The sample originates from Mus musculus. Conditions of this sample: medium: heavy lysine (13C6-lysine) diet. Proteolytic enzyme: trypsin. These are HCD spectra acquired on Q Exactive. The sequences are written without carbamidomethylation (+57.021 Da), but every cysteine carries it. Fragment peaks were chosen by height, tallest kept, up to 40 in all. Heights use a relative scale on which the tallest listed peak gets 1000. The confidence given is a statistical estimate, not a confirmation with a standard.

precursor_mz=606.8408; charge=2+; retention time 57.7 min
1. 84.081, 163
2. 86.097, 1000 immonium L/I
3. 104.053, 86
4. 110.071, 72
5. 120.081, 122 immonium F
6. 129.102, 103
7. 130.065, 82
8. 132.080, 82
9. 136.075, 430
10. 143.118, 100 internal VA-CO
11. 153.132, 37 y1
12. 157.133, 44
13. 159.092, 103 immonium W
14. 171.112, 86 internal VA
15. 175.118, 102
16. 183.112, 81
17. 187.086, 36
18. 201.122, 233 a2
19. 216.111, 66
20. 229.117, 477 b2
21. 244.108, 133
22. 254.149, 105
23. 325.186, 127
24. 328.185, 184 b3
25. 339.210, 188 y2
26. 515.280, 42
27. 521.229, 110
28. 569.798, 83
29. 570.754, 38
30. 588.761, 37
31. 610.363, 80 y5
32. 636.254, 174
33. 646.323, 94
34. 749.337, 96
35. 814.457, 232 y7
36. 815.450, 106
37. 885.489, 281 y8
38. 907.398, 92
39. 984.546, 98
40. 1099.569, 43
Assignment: IDVAGFSALWK(+6)
Chance of being right: 0.99
Modified residues: a heavy SILAC label on K11 | Theoretical neutral mass: 1211.6646 Da | Intensity explained: 53% | Bond coverage: 6 of 10 | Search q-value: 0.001 | Species: Mus musculus | Neutral mass: 1211.667 Da